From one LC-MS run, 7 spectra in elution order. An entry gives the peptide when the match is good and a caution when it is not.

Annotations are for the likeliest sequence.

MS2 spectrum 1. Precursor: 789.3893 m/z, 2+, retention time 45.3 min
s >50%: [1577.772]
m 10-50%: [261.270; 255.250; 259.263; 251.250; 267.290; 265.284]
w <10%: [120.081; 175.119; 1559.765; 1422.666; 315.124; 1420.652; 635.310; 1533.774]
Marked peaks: y_1 +R (175.12) | y_6 (635.31) | prec (1577.77) | imm(F) (120.08)
Assignment: (+304.21)-FSSSTEQSSASR
Chance of being right: 0.60
Competing matches: none of these (confidence 0.40)

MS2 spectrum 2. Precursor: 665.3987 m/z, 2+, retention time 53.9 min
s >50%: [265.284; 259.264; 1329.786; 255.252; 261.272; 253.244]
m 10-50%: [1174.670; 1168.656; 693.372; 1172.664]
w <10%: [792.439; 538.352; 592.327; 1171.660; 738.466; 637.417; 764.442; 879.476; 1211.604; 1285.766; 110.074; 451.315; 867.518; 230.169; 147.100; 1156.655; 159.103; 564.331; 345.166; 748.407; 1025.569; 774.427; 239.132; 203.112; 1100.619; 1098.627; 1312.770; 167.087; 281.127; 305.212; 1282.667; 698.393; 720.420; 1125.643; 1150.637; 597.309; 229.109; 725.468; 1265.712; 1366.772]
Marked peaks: y_1 +K(+304.21) (451.32) | y_2 +S (538.35) | y_3 +V (637.42) | y_4 +T (738.47) | y_5 +E (867.52) | b_3 +(+304.21)-GTE (592.33) | b_4 +T (693.37) | b_5 +V (792.44) | b_6 +S (879.48) | b_5-H2O (774.43) | a_3 (564.33) | a_5 (764.44) | prec (1329.79) | intact tag (305.21)
Assignment: (+304.21)-GTETVSK(+304.21)
Chance of being right: 0.90
Mass error: +2.4 ppm; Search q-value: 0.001; Stretches of unproven order: G1-T2

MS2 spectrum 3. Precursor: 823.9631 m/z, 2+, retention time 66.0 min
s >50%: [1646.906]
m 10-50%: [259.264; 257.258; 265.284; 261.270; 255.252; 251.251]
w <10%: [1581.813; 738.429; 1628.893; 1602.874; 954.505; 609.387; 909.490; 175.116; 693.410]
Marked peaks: y_3 +GTK(+304.21) (609.39) | y_4 +E (738.43) | y_6 +TD (954.51) | b_4 (693.41) | b_6 +TD (909.49) | prec (1646.91)
Assignment: (+304.21)-SSTLTDEGTK(+304.21)
Chance of being right: 0.90
Mass error: +5.9 ppm; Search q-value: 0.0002; Stretches of unproven order: S1-L4, T5-D6, G8-K10

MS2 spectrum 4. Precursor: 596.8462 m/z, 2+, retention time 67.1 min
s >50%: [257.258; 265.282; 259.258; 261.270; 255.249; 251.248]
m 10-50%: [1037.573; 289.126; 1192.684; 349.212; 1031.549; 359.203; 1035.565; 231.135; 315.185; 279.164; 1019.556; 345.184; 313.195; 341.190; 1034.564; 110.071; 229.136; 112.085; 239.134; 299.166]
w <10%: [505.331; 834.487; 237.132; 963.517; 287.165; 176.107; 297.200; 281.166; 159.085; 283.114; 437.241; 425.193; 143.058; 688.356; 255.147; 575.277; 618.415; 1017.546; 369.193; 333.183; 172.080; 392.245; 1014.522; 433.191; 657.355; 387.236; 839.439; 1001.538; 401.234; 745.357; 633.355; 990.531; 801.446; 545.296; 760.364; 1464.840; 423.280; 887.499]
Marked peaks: y_3 +SPR (359.20) | y_5 +TD (575.28) | y_6 +I (688.36) | y_7 +I (801.45) | b_1 +(+304.21)-S (392.25) | b_2 +I (505.33) | b_3 +I (618.42) | b_5 +TD (834.49) | y_2-NH3 (255.15) | y_3-H2O (341.19) | prec (1192.68) | imm(R-NH3) (112.09)
Assignment: (+304.21)-SIITDSPR
Chance of being right: 0.90
Mass error: -0.5 ppm; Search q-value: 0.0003; Stretches of unproven order: T4-D5, S6-R8

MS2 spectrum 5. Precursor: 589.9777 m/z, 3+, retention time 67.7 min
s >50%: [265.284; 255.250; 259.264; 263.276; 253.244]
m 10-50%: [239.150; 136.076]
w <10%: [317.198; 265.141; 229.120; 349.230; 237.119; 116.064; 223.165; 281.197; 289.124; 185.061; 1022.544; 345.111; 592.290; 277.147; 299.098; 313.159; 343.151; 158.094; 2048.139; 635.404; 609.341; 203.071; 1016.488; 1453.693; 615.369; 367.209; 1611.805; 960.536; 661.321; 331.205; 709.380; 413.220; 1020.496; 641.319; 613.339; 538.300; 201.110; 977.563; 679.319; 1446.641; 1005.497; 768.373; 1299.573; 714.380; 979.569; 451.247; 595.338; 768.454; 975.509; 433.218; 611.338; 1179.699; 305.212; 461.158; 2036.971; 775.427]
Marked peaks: b_3 +(+304.21)-GDD (592.29) | b_4 +S (679.32) | y_1-NH3 (158.09) | b_4-H2O (661.32) | imm(Y) (136.08) | intact tag (305.21)
Assignment: (+304.21)-GDDSFGDK(+304.21)YR
Chance of being right: 0.60
Competing matches: none of these (confidence 0.40)

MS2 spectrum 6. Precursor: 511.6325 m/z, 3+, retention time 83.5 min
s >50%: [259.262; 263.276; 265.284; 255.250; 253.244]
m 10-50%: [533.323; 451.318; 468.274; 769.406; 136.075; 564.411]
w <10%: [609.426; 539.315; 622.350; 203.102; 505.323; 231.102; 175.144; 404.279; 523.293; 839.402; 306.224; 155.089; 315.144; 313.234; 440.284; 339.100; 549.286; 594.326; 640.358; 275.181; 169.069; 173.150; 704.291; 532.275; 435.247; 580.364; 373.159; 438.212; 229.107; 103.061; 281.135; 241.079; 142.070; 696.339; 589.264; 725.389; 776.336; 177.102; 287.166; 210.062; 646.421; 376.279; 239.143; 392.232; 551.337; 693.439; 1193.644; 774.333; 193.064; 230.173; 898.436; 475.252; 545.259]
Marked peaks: y_1 +K(+304.21) (451.32) | y_2 +L (564.41) | b_1 +(+304.21)-Y (468.27) | b_2 +A (539.32) | b_3 +T (640.36) | b_4 +E (769.41) | b_5 +E (898.44) | b_3-H2O (622.35) | a_1 (440.28) | imm(Y) (136.08)
Assignment: (+304.21)-YATEEALK(+304.21)
Chance of being right: 0.90
Mass error: +0.9 ppm; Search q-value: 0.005; Stretches of unproven order: none

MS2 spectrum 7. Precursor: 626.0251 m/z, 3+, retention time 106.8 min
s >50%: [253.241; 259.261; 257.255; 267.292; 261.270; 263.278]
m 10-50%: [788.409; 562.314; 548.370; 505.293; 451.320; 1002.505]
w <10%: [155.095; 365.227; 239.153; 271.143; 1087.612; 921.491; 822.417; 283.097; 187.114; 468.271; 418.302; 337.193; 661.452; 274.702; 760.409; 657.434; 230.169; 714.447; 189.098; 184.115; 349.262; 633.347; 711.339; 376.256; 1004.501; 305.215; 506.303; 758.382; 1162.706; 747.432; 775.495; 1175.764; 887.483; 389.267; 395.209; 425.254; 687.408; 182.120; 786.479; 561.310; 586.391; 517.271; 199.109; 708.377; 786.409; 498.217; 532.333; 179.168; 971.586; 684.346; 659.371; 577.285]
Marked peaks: y_1 +K(+304.21) (451.32) | y_2 +P (548.37) | y_3 +L (661.45) | y_4 +N (775.50) | b_1 +(+304.21)-A (376.26) | b_2 +E (505.29) | b_3 +G (562.31) | b_4 +P (659.37) | b_5 +E (788.41) | b_6 +V (887.48) | b_7 +D (1002.51) | y_6-H2O (971.59) | a_5 (760.41) | intact tag (305.22)
Assignment: (+304.21)-AEGPEVDVNLPK(+304.21)
Chance of being right: 0.99
Mass error: -3.4 ppm; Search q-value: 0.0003; Stretches of unproven order: none

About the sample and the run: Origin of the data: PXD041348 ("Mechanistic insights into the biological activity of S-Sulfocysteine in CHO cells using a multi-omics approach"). The sample originates from Cricetulus griseus. Cleavage enzyme: trypsin. The peptides were measured on timsTOF Pro.